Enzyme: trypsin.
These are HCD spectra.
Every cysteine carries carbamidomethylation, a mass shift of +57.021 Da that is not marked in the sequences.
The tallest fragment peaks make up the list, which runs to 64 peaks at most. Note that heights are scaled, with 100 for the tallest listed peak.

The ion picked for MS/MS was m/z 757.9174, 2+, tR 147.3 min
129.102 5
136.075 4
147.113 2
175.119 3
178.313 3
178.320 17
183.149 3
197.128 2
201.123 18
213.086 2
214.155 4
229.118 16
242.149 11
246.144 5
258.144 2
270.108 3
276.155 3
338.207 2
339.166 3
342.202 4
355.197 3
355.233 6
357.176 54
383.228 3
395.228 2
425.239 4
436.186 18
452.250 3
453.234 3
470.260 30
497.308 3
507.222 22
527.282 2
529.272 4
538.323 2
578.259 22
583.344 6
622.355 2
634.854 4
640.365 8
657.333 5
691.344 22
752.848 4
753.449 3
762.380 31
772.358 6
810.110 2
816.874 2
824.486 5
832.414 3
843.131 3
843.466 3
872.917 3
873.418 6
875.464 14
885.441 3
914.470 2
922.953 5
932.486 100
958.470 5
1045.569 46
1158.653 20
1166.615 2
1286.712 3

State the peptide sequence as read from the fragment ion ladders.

The precursor at m/z 757.9174, charge 2+, has a neutral mass of 1513.820 Da.

y ladder, starting at 19.018 for water plus a proton, read from the C-terminus:
y1 147.113: +128.095 = K
y2 276.155: +129.042 = E
y3 436.186: +160.031 = C(+57.02)
y4 507.222: +71.036 = A
y5 578.259: +71.037 = A
y6 691.344: +113.085 = L/I
y7 762.380: +71.036 = A
y8 875.464: +113.084 = L/I
y9 932.486: +57.022 = G
y10 1045.569: +113.083 = L/I
y11 1158.653: +113.084 = L/I
y12 1286.712: +128.059 = Q
Whole peptide (MH+) minus the last y ion: 228.12 = a gap consistent with D + L/I, or E + V

b-ion ladder, read starting at the N-terminus, from a single proton (1.007):
b2 229.118: +228.111 = a gap consistent with D + L/I, or E + V, or M + P
b3 357.176: +128.058 = Q
b4 470.260: +113.084 = L/I
b5 583.344: +113.084 = L/I
b6 640.365: +57.021 = G
b7 753.449: +113.084 = L/I
b8 824.486: +71.037 = A

From these steps alone: [228.111 Da]QLLGLALAACEK. Each L may be isoleucine.

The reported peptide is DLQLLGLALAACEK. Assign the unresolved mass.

- DL: calculated 228.111, observed 228.111
Its calculated mass is 1513.817 Da, and the precursor gives 1513.820.

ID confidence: high
Ions assigned:
  129.102 y1-H2O
  147.113 y1
  201.123 a2
  214.155 int. LQ-CO
  229.118 b2
  242.149 int. LQ
  258.144 y2-H2O
  276.155 y2
  339.166 b3-H2O
  355.233 int. LQL
  357.176 b3
  436.186 y3
  452.250 b4-H2O
  453.234 b4-NH3
  470.260 b4
  507.222 y4
  578.259 y5
  583.344 b5
  622.355 b6-H2O
  634.854 y12-H2O^2
  640.365 b6
  691.344 y6
  753.449 b7
  762.380 y7
  824.486 b8
  875.464 y8
  914.470 y9-H2O
  932.486 y9
  1045.569 y10
  1158.653 y11
  1286.712 y12